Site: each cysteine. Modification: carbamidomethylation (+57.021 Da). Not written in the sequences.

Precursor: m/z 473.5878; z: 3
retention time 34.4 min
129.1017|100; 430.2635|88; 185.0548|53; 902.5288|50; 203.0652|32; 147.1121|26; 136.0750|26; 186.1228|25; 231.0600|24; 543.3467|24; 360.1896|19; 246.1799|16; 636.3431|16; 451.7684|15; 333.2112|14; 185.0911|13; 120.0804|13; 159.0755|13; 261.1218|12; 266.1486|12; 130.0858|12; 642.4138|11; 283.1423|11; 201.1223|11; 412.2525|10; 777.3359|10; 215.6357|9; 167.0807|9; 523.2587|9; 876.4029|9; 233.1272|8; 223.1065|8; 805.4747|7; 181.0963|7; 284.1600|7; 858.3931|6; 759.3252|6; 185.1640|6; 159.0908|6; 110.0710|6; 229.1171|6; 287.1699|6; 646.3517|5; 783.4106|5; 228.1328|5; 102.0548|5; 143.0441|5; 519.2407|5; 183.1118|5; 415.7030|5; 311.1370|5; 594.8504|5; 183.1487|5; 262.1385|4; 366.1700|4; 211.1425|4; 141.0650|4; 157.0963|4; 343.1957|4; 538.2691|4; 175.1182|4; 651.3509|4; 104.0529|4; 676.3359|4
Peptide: DDTGKPYVLPSVK
ID confidence: almost certain, 99%
Mods: none; Chemical formula: C64H103N15O21; Theoretical neutral mass: 1417.7453 Da; Bond coverage: 9 of 12; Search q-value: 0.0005; Protein match: Aspartate aminotransferase, mitochondrial (LOC116288528, A0A6P8H6T5); Position in protein: 65-77; Order not fixed by the main ion series: T3-K5
Peak labels: y1-18 = 129.1017 | y1-17 = 130.0858 | immonium Y = 136.0750 | int(TG-18) = 141.0650 | y1 = 147.1121 | int(PS-28) = 157.0963 | int(TG) = 159.0755 | int(PS-18) = 167.0807 | int(LP-28) = 183.1487 | int(PS) = 185.0911 | int(GK) = 186.1228 | a2 = 203.0652 | int(LP) = 211.1425 | y4^2+ = 215.6357 | b2 = 231.0600 | int(PY-28) = 233.1272 | y2 = 246.1799 | int(PY) = 261.1218 | int(PSV-18) = 266.1486 | int(PSV) = 284.1600 | int(TGK) = 287.1699 | y3 = 333.2112 | int(PYV) = 360.1896 | y4-18 = 412.2525 | y4 = 430.2635 | y8^2+ = 451.7684 | y5 = 543.3467 | y11^2+ = 594.8504 | y6 = 642.4138 | b7-18 = 759.3252 | b7 = 777.3359 | y7 = 805.4747 | b8-18 = 858.3931 | b8 = 876.4029 | y8 = 902.5288

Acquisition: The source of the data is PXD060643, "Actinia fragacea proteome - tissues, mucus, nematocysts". Taxon: Actinia fragacea. The proteins underwent trypsin digestion. Mass spectrometer: Q Exactive HF. Fragmentation method: HCD.